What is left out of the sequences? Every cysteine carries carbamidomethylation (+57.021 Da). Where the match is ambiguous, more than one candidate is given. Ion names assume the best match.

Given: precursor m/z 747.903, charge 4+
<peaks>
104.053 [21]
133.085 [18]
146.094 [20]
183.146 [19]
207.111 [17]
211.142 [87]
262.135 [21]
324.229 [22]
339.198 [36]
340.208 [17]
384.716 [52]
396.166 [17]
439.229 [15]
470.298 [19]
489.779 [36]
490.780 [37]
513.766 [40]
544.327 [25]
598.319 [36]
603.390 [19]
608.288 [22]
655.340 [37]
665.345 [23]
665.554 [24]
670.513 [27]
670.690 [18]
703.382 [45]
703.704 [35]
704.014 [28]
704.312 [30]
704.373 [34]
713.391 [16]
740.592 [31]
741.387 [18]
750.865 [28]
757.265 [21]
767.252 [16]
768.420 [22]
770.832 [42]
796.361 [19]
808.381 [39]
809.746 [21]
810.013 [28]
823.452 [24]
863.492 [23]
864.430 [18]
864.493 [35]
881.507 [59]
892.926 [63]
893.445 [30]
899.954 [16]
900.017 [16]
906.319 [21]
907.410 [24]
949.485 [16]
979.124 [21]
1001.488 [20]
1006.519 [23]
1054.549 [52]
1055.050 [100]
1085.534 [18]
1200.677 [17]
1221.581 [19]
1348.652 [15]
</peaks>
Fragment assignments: 439.229 y6(2+), 1085.534 y8, 864.430 y13(2+), 892.926 y14(2+), 949.485 y15(2+), 1054.549 y17(2+), 211.142 b2, 339.198 b3, 598.319 b6, 655.340 b7, 768.420 b8, 881.507 b9, 863.492 b9-H2O, 864.493 b9-NH3, 183.146 a2, 324.229 int(LIP), 1055.050 y17(2+)+i
Suggested sequence: PLQGTTGLIPLLGIDVWEHAYYLQYK, 90%
Elemental formula: C143H214N32O38 | Monoisotopic mass: 2987.5797 Da | Explained intensity: 36% | Bond coverage: 11 of 25 | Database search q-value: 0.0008 | Organism: Homo sapiens | Measured neutral mass: 2987.583 Da | Cleavage: one end was not made by the enzyme | Residues the ladder does not order: P1-L2, G4-T6, P10-L11, I14-E18, H19-A20, Y21-K26

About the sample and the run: Sampled organism(s): Homo sapiens. The sample: strain: HepaRG; material: differentiated HepaRG cells. The protease here was trypsin. Instrument | 6550 iFunnel Q-TOF LC/MS.